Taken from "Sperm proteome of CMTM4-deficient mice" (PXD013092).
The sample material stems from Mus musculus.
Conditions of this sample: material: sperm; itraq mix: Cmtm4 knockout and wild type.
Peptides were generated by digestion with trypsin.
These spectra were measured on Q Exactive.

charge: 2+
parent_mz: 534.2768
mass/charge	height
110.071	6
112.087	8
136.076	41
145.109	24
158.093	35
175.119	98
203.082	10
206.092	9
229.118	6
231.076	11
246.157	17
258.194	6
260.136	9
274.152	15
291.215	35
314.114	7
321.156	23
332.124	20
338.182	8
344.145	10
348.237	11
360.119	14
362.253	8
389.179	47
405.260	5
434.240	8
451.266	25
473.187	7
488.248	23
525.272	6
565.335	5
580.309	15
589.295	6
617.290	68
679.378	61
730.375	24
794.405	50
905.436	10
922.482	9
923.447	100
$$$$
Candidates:
- [iTRAQ4plex]-EDVELYR 0.99
Modified residues: an iTRAQ 4-plex tag on the N-terminus
Precursor error: -2.5 ppm
Intensity explained: 68%
Cleavages seen: 6 of 6
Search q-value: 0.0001
Protein match: Apolipoprotein A-I (Apoa1, Q00623)
Species: Mus musculus
Precursor neutral mass: 1066.539 Da
Order not fixed by the main ion series: none
Marked peaks: 112.087 Imm-R-17; 136.076 Imm-Y; 145.109 cleaved tag; 158.093 y1-17; 175.119 y1; 229.118 internal-VE; 246.157 a1; 274.152 b1; 321.156 y2-17; 338.182 y2; 344.145 internal-DVE; 389.179 b2; 434.240 y3-17; 451.266 y3; 488.248 b3; 525.272 precursor-18(2+); 580.309 y4; 589.295 a4; 617.290 b4; 679.378 y5; 730.375 b5; 794.405 y6